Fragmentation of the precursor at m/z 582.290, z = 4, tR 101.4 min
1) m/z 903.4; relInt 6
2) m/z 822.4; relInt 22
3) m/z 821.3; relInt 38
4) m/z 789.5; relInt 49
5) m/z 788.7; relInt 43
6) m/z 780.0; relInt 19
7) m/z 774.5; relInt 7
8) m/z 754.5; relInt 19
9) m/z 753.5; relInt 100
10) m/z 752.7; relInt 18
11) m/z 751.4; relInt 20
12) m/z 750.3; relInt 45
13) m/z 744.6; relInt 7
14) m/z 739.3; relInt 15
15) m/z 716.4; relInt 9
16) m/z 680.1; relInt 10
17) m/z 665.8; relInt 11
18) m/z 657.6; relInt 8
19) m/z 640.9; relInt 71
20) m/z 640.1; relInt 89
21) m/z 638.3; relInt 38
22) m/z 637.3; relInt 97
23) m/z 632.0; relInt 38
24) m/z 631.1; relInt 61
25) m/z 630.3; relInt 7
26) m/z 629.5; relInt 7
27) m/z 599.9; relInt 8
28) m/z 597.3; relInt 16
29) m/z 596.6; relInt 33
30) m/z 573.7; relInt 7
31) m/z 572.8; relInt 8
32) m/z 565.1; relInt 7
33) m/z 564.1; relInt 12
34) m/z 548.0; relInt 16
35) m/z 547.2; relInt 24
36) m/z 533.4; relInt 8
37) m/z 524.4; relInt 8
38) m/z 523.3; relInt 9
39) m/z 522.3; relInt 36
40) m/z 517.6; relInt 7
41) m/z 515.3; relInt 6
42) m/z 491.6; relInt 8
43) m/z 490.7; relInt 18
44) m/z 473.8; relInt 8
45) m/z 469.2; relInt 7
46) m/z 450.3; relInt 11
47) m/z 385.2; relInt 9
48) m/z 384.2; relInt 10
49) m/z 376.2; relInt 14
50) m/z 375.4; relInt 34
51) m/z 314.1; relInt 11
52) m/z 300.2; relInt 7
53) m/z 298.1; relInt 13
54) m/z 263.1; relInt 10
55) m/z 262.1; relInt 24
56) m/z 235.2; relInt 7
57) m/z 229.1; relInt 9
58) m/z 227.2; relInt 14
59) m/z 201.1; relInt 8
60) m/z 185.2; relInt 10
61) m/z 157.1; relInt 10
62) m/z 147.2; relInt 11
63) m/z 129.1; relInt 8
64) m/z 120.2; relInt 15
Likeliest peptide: FVHSEN[+0.9840]QHLVSPEALDFLDK - 60% or FVHSENQ[+0.9840]HLVSPEALDFLDK - 35%
The peaks do not settle the modification site.
Measured neutral mass: 2325.131 Da
Peak annotations (top candidate):
129.1 y1-H2O
147.2 y1
229.1 b2-H2O
262.1 y2
375.4 y3
384.2 b3
490.7 b8²⁺
522.3 y4
523.3 y4 iso1
547.2 b9²⁺
564.1 b15³⁺
637.3 y5
638.3 y5 iso1
640.1 b11²⁺
750.3 y6
751.4 y6 iso1
753.5 b13²⁺
780.0 b14-H2O²⁺
788.7 b14²⁺
821.3 y7
822.4 y7 iso1
903.4 b16²⁺

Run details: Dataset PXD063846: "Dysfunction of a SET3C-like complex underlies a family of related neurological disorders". The biological material was derived from Mus musculus. Recorded for this sample: material: cells; treatment: bait: wild-type EGFP-ANKRD11. Digest: trypsin. These are HCD spectra. Fragments were measured at unit resolution, so match them within 0.5 m/z.